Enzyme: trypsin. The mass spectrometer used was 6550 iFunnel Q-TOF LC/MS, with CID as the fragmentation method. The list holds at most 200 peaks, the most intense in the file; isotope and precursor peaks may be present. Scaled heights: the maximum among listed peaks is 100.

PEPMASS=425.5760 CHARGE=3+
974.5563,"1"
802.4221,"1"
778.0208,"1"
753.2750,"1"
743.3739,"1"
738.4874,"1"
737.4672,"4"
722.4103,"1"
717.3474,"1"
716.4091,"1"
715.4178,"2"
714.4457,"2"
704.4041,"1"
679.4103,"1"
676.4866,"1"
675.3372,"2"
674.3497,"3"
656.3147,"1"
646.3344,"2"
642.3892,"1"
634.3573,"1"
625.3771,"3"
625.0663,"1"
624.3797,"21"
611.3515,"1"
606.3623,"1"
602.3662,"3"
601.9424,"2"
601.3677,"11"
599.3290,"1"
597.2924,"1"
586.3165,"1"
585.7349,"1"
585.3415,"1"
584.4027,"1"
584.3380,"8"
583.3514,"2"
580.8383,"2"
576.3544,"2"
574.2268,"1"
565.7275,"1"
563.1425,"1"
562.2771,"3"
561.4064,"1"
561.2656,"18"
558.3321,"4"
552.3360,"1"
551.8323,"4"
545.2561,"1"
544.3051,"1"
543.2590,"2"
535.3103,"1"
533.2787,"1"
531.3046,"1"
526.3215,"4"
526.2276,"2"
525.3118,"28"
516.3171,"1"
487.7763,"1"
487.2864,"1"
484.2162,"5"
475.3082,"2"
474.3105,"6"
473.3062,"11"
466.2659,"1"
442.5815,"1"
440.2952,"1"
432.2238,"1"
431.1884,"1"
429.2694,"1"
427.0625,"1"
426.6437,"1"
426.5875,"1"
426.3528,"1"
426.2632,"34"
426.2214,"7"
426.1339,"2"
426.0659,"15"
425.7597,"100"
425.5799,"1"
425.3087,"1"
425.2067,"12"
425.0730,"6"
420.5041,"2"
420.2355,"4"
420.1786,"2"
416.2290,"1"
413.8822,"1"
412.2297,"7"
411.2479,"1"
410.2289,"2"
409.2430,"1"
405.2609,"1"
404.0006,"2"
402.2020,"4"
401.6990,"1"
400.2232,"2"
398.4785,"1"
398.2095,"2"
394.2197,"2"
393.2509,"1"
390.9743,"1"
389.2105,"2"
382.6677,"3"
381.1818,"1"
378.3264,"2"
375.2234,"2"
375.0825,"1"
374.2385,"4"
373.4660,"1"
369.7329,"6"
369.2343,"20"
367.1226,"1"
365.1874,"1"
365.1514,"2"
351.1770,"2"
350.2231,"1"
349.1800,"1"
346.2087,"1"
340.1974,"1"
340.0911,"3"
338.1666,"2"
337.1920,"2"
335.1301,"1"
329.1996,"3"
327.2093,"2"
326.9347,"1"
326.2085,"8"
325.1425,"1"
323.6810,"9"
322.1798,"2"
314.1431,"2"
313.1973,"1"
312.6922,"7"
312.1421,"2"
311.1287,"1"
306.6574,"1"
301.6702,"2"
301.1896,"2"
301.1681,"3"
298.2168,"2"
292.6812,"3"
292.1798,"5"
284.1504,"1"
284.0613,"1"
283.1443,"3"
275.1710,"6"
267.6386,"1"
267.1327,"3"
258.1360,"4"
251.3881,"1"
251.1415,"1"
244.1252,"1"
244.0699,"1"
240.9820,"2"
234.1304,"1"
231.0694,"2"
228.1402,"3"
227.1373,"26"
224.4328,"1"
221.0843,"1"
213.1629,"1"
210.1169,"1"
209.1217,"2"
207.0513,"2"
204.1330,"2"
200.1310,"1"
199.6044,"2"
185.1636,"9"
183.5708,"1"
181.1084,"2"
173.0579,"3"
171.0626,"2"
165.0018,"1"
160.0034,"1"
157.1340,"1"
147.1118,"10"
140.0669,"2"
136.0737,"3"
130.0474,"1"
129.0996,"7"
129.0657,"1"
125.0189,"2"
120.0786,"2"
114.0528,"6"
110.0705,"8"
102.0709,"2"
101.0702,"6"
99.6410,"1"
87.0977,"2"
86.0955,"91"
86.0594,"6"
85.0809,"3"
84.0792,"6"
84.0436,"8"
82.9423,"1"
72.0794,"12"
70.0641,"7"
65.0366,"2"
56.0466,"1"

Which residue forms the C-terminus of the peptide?
Residue: lysine (K).

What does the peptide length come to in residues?
11 residues long.

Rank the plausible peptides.
DGKPYIQVNIK - near certain

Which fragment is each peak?
70.0641: imm P; 72.0794: imm V; 84.0436: imm Q-17; 84.0792: imm K-17; 86.0955: imm L/I; 87.0977: imm L/I M+1; 101.0702: imm Q; 136.0737: imm Y; 147.1118: y1; 173.0579: b2; 199.6044: b4^2+; 283.1443: b3-18; 284.1504: b3-18 M+1; 301.1896: y5^2+; 374.2385: y3; 381.1818: b4-17; 398.2095: b4; 473.3062: y4; 474.3105: y4 M+1; 487.7763: y8^2+; 543.2590: b5-18; 551.8323: y9^2+; 552.3360: y9^2+ M+1; 561.2656: b5; 584.3380: y5-17; 585.3415: y5-17 M+1; 601.3677: y5; 602.3662: y5 M+1; 674.3497: b6; 714.4457: y6; 802.4221: b7; 974.5563: y8

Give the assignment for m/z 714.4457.
The annotation at m/z 714.4457 is y6, which stands for the last 6 residues (IQVNIK), charge 1+.

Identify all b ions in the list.
b2, b4, b5, b6 and b7.

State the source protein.
Luminal-binding protein 5 (L484_007819, W9RWI9, Morus notabilis), residues 130 to 140.